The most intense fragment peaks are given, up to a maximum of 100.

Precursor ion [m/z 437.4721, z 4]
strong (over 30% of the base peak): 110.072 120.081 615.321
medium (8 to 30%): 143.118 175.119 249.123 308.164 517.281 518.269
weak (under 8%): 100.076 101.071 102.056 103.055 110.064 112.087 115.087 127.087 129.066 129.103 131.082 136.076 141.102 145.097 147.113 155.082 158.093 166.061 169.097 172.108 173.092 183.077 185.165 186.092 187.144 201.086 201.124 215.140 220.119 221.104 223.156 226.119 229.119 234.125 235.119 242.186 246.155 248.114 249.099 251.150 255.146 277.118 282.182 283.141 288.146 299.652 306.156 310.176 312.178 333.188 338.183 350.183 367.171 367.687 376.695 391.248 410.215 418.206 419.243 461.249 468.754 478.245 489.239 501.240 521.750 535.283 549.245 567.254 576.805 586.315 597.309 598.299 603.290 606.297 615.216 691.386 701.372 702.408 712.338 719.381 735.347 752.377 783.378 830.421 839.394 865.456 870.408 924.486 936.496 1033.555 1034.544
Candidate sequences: {"FEATQHPALHPGQSAR": "very strong"}
Modified residues: none
Elemental formula: C76H115N25O23
Error: -0.3 ppm
Share of listed intensity explained: 76%
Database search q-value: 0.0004
From protein: Phenylalanine--tRNA ligase beta subunit (pheT, A0A177N5A2)
Measured neutral mass: 1745.859 Da
Stretches of unproven order: F1-E2, A3-H6
Interpreted peaks: y1 at 175.12; y2 at 246.16; y3 at 333.19; y4 at 461.25; y5 at 518.27; y6 at 615.32; y6 2+ at 308.16; y7 at 752.38; y7 2+ at 376.70; y8 at 865.46; y9 at 936.50; y9 2+ at 468.75; y10 at 1033.56; y10 2+ at 517.28; b2 at 277.12; b14 3+ at 501.24; y1-NH3 at 158.09; y6-H2O at 597.31; y6-NH3 at 598.30; y6-NH3 2+ at 299.65; y7-NH3 at 735.35; y7-H2O 2+ at 367.69; y11-H2O 2+ at 576.81; b9-H2O 2+ at 489.24; b11-H2O 2+ at 606.30; a2 at 249.12; int(PG-CO) at 127.09; int(PA-CO) at 141.10; int(AT-CO) at 145.10; int(PG) at 155.08; int(PA) at 169.10; int(AT) at 173.09; int(EA-H2O) at 183.08; int(EA) at 201.09; int(LH-CO) at 223.16; int(HP) at 235.12; int(LH) at 251.15; int(PAL) at 282.18; int(PGQ) at 283.14; int(HPA) at 306.16; int(TQH) at 367.17; int(HPAL) at 419.24; Q immonium at 101.07; E immonium at 102.06; H immonium at 110.07; R-NH3 immonium at 112.09; F immonium at 120.08

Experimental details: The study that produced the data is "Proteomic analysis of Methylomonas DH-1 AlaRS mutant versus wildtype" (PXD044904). Species: Methylomonas sp. Conditions of this sample: strain: DH-1; material: cells; medium: nitrate mineral salts medium with 20% methane. The proteins were cleaved with trypsin. Instrument used: Q Exactive Plus. Fragmentation used: HCD.